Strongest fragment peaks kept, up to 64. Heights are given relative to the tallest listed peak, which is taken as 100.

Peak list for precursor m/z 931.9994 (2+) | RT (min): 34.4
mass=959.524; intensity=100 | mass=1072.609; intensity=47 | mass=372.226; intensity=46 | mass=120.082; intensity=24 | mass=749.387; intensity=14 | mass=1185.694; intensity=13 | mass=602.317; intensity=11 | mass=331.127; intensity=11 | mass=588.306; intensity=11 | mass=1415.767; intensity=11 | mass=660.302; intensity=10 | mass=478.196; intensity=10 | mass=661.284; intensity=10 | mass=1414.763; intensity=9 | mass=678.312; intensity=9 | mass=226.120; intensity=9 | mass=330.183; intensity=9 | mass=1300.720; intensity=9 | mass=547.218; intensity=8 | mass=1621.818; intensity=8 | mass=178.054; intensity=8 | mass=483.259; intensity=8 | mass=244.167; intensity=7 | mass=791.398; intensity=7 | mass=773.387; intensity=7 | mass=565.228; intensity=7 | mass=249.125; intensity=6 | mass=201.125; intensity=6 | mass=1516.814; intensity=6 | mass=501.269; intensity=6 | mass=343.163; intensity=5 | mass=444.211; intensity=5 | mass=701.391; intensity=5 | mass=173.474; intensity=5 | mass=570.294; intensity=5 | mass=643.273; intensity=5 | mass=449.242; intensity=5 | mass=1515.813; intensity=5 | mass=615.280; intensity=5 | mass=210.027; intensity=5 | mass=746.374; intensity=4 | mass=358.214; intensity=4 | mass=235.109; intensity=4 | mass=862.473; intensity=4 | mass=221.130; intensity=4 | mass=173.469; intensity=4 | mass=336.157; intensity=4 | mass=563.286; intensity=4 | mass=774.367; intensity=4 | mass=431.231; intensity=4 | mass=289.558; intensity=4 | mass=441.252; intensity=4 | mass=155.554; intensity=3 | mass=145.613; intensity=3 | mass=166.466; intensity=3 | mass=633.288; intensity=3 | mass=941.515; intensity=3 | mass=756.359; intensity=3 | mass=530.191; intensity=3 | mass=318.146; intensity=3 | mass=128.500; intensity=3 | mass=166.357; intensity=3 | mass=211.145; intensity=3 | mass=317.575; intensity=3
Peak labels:
* 372.226 = y(3)
* 501.269 = y(4)
* 602.317 = y(5)
* 749.387 = y(6)
* 862.473 = y(7)
* 959.524 = y(8)
* 1072.609 = y(9)
* 1185.694 = y(10)
* 1300.720 = y(11)
* 1414.763 = y(12)
* 1515.813 = y(13)
* 201.125 = b(2)
* 449.242 = b(4)
* 563.286 = b(5)
* 678.312 = b(6)
* 791.398 = b(7)
* 483.259 = y(4)-H2O
* 941.515 = y(8)-H2O
* 330.183 = b(3)-H2O
* 431.231 = b(4)-H2O
* 660.302 = b(6)-H2O
* 661.284 = b(6)-NH3
* 773.387 = b(7)-H2O
* 774.367 = b(7)-NH3
* 211.145 = int(LP)
* 221.130 = int(FT-CO)
* 226.120 = int(PQ)
* 235.109 = int(SF)
* 249.125 = int(FT)
* 318.146 = int(SFT-H2O)
* 331.127 = int(TND)
* 336.157 = int(SFT)
* 343.163 = int(NDI)
* 358.214 = int(PLF)
* 444.211 = int(TNDI)
* 478.196 = int(FTND)
* 588.306 = int(PLFTE)
* 120.082 = imm F
* 1415.767 = y(12) isotope
* 1516.814 = y(13) isotope
First choice: ISFTNDILPLFTEPQK (confidence 0.99)
Molecular formula: C87H135N19O26
Monoisotopic mass: 1861.9826 Da
Error: +0.9 ppm
Bonds covered: 12 of 15
Organism: Kuenenia stuttgartiensis
Precursor neutral mass: 1861.984 Da
Stretches of unproven order: I1-S2, P14-K16

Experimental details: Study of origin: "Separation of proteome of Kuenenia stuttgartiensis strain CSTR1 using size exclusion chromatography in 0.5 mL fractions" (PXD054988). Taxonomy: Candidatus Kuenenia stuttgartensis. Sample details: run type: fraction series; strain: CSTR1; material: cell extract; extract: size exclusion fraction F3 (0.5 mL); fraction: F3. Proteins were subjected to digestion with trypsin. Acquisition: HCD on Orbitrap Fusion.